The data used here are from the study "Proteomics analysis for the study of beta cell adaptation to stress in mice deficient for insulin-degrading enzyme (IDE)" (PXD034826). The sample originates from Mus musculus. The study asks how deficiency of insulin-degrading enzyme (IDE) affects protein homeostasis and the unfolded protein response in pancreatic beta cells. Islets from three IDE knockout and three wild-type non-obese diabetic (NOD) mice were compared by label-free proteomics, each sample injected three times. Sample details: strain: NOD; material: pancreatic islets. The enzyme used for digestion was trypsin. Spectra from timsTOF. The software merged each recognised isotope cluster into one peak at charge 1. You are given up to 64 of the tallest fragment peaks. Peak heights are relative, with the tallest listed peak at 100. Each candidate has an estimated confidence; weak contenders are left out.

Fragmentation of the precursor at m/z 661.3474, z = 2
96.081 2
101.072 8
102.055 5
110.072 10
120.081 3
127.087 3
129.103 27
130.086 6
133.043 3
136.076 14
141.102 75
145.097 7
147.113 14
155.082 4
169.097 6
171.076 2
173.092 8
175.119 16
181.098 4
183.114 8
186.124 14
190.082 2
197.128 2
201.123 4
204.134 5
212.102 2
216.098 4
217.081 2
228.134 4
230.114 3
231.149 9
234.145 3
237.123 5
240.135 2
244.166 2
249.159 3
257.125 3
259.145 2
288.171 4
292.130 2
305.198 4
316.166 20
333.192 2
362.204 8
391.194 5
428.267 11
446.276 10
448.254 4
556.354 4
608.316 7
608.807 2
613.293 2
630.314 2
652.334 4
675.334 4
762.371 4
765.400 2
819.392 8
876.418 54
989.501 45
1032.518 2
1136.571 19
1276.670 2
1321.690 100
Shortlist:
1. (+57.02)-KFIGGSGQVSER (confidence 70%)
2. K(+57.02)FIGGSGQVSER (confidence 20%)
Too few site-determining ions to place the modification firmly.
Protein: Amine oxidase [flavin-containing] B (Maob, Q8BW75)
Organism: Mus musculus
Observed mass: 1320.680 Da
Identified fragments under the best match:
1321.690	precursor
876.418	y(9)
989.501	y(10)
316.166	b(2)-NH3
1136.571	y(11)
175.119	y(1)
186.124	b(1)
428.267	b(3)-H2O
446.276	b(3)
819.392	y(8)
101.072	immonium Q
391.194	y(3)
102.055	immonium E
228.134	internal IGG
762.371	y(7)
305.198	a(2)
120.081	immonium F
333.192	b(2)